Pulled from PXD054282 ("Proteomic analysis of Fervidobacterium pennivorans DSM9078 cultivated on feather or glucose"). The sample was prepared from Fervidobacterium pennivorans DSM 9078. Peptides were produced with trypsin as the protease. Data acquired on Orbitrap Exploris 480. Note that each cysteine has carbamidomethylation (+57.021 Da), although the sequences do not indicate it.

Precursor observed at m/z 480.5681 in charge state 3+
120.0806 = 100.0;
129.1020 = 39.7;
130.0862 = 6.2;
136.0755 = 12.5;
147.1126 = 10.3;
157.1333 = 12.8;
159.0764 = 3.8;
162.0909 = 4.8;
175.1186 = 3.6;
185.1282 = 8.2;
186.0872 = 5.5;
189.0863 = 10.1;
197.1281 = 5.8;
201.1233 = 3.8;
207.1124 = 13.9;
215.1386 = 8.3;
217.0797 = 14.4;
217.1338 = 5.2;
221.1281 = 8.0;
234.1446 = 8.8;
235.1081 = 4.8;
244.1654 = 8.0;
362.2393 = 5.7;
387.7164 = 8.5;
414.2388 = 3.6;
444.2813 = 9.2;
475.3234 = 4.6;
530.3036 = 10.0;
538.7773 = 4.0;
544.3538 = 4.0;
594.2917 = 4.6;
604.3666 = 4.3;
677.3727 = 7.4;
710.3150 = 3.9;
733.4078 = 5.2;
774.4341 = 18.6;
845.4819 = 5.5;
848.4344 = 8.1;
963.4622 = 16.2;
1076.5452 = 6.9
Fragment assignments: 120.08: F immonium, 129.10: y1-H2O, 130.09: y1-NH3, 147.11: y1, 189.09: internal SE-CO, 207.11: a2, 217.08: internal SE, 234.14: y2, 235.11: b2, 362.24: y3, 475.32: y4, 538.78: y9++, 594.29: y10-H2O++, 604.37: y5, 733.41: y6, 848.43: y7, 963.46: y8, 1076.55: y9
Leading candidate: FSELDDEELKSK (prob. 0.99)
Modified residues: none; Precursor error: -0.2 ppm; Explained intensity: 62%; From protein: Zn-dependent protease with chaperone function (Ferpe_1688, H9UE03); Species: Fervidobacterium pennivorans; Observed mass: 1438.682 Da